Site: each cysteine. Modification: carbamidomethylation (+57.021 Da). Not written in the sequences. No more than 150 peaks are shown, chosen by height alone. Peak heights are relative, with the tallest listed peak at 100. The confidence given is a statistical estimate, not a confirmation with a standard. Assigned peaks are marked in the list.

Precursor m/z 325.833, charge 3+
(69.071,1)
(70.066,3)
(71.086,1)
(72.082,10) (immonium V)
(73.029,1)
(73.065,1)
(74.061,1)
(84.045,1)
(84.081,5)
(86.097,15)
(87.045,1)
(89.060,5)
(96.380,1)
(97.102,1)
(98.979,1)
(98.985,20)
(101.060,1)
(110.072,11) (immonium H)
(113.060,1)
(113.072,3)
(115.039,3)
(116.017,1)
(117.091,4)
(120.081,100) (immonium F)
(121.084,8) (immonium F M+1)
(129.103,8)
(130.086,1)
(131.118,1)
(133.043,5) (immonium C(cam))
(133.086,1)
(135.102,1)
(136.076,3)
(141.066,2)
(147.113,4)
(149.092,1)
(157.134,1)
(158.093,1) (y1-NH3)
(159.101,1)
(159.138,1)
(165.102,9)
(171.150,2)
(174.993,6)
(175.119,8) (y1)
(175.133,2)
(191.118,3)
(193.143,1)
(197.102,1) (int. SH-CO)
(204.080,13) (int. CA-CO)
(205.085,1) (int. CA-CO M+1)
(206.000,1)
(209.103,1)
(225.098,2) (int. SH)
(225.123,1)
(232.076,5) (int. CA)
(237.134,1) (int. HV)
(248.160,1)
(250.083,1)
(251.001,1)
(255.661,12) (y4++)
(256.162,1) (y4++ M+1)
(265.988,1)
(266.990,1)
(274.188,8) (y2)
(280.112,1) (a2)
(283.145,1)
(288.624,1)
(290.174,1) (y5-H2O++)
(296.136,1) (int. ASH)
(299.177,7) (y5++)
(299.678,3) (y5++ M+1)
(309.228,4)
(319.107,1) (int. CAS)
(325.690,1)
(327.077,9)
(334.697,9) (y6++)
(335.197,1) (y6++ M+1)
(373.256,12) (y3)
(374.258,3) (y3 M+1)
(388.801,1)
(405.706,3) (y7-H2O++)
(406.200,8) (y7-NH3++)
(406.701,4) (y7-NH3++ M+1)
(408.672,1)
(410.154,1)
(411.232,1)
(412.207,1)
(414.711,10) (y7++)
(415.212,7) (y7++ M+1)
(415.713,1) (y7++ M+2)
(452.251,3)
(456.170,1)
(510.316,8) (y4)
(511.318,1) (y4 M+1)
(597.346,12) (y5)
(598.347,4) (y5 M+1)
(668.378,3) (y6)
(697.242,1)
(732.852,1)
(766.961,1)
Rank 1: FCASHVVR
How sure: 0.99
Modifications: only the fixed ones
Molecular formula: C42H66N14O11S
Calculated mass: 974.4756 Da
Cleavages seen: 7 of 7
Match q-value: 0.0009
Source protein: 6-carboxy-5,6,7,8-tetrahydropterin synthase (queD, O25587)
Location: 9-16
Order taken from the database: none

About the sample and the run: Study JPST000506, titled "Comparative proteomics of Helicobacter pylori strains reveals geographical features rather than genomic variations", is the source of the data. Sample conditions: organism: Helicobacter pylori. Enzymatic digestion was performed using trypsin.